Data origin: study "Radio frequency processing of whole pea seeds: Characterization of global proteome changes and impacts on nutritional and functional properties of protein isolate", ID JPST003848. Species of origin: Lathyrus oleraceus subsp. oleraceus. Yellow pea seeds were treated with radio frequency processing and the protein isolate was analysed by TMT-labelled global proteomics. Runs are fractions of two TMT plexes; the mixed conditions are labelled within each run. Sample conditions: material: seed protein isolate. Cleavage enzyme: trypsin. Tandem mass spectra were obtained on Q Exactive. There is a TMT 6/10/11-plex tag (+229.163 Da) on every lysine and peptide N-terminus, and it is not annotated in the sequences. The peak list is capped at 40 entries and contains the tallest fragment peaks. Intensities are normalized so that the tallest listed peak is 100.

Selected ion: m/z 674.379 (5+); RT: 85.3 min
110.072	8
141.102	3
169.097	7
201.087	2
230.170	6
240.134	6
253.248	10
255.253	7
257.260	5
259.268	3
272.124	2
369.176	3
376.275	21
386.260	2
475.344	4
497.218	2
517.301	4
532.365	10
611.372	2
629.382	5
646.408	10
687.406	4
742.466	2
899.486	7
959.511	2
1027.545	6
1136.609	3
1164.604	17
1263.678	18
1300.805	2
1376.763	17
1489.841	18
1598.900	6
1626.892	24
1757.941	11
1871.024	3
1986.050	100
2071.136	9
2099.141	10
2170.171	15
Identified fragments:
y1 +K 376.28
y2 +V 475.34
y3 +G 532.37
y4 +N 646.41
b2 +GV 386.26
b3 +M 517.30
b5 +LG 687.41
b7 +PD 899.49
b8 +Q 1027.55
b9 +H 1164.60
b10 +V 1263.68
b11 +I 1376.76
b12 +L 1489.84
b13 +H 1626.89
b14 +M 1757.94
b15 +L 1871.02
b16 +D 1986.05
b17 +I 2099.14
b18 +A 2170.17
y4-NH3 629.38
y5-NH3 742.47
a9 1136.61
a13 1598.90
a17 2071.14
internal-AP-CO 141.10
internal-AP 169.10
internal-AE 201.09
internal-APA 240.13
internal-AAE 272.12
internal-PAAE 369.18
internal-HMLD 497.22
imm H 110.07
cleaved tag 230.17
Ranked matches:
1. GVMLGPDQHVILHMLDIAPAAEALNGVK (99%)
Modified residues: only the fixed ones
Molecular formula: C145[13C]8H253N37[15N]2O41S2
Calculated mass: 3366.8562 Da
Intensity explained: 92%
From protein: Malate dehydrogenase (KIW84_063608, A0A9D5A7Y5)
Position in protein: 28-55
Protein's organism: Pisum sativum
Neutral mass: 3366.859 Da
Residues the ladder does not order: G1-V2, L4-G5, P6-D7, P19-L24